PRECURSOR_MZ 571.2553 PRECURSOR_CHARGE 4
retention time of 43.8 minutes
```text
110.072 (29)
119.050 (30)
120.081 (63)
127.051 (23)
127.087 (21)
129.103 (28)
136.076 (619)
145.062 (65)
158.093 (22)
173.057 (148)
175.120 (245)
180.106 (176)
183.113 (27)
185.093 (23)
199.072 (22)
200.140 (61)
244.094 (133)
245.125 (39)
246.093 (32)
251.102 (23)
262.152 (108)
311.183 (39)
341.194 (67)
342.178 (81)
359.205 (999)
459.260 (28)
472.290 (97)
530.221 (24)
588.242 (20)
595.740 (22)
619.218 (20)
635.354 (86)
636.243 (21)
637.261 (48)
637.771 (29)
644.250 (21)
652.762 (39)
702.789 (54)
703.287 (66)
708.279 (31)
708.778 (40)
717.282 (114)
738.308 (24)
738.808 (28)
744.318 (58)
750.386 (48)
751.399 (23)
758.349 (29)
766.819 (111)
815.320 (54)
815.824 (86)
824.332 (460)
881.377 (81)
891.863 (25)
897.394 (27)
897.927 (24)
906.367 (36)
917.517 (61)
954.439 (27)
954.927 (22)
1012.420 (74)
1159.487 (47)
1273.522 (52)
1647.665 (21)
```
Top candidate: DGAMNFMHRDEEVDYLPSR
Probability correct: 99%
Modifications: none | Formula: C96H144N28O33S2 | Share of listed intensity explained: 79% | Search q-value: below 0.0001 | Residues the ladder does not order: D1-G2, N5-F6, M7-D10
Peaks accounted for: 110.072 -> immonium H, 120.081 -> immonium F, 136.076 -> immonium Y, 145.062 -> a2, 158.093 -> y1-NH3, 173.057 -> b2, 175.120 -> y1, 180.106 -> y3^2, 185.093 -> int PS, 244.094 -> b3, 245.125 -> y2-NH3, 246.093 -> int MN, 262.152 -> y2, 341.194 -> y3-H2O, 342.178 -> y3-NH3, 359.205 -> y3, 472.290 -> y4, 530.221 -> int NFMH, 588.242 -> b10^2, 619.218 -> b6-NH3, 635.354 -> y5, 636.243 -> b6, 644.250 -> b11-NH3^2, 652.762 -> b11^2, 708.279 -> b12-H2O^2, 708.778 -> b12-NH3^2, 717.282 -> b12^2, 750.386 -> y6, 766.819 -> b13^2, 815.320 -> b14-H2O^2, 815.824 -> b14-NH3^2, 824.332 -> b14^2, 954.439 -> y15^2, 1647.665 -> b14

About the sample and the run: Cleaved with trypsin. Ion dissociation was performed by HCD.